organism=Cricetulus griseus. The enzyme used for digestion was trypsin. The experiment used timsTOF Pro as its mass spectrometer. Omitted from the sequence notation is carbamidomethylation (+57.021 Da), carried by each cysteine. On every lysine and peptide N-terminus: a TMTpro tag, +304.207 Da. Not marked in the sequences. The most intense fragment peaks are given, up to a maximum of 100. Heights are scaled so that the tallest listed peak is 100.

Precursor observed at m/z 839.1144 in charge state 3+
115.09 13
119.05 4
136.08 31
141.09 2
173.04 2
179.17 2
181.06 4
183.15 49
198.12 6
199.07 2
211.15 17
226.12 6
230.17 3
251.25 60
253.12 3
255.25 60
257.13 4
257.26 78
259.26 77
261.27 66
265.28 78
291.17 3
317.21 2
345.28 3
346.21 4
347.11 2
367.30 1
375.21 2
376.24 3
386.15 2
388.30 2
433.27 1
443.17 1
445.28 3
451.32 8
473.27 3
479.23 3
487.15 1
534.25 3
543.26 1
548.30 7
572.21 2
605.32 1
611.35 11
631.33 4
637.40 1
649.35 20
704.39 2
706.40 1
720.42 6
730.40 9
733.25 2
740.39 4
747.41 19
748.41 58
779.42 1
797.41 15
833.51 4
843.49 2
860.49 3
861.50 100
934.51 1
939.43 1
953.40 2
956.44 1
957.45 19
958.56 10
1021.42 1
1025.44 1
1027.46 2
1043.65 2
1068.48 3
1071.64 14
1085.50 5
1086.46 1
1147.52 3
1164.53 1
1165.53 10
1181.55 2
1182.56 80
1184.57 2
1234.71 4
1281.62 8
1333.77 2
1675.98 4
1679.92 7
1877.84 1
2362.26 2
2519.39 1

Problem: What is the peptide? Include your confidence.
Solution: AGDTVIPLYVPQCGECK - 99%

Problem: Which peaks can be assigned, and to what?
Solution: y1 +K = 451.32 | y2 +C = 611.35 | y3 +E = 740.39 | y4 +G = 797.41 | y5 +C = 957.45 | y5++ = 479.23 | y6 +Q = 1085.50 | y6++ = 543.26 | y7 +P = 1182.56 | y8 +V = 1281.62 | b1 +A = 376.24 | b2 +G = 433.27 | b3 +D = 548.30 | b4 +T = 649.35 | b5 +V = 748.41 | b6 +I = 861.50 | b7 +P = 958.56 | b8 +L = 1071.64 | b9 +Y = 1234.71 | b10 +V = 1333.77 | y4-H2O = 779.42 | y5-H2O = 939.43 | y6-NH3 = 1068.48 | y6-H2O++ = 534.25 | y7-H2O = 1164.53 | y7-NH3 = 1165.53 | b4-H2O = 631.33 | b5-H2O = 730.40 | b6-H2O = 843.49 | a5 = 720.42 | a6 = 833.51 | a8 = 1043.65 | internal-IP-CO = 183.15 | internal-PQ-CO = 198.12 | internal-IP = 211.15 | internal-PQ = 226.12 | internal-PQC = 386.15 | internal-PQCG = 443.17 | internal-PLYV = 473.27 | internal-PQCGE = 572.21 | Y immonium = 136.08

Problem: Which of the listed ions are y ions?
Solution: y1, y2, y3, y4, y5, y6, y7 and y8.

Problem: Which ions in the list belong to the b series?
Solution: b1, b2, b3, b4, b5, b6, b7, b8, b9 and b10.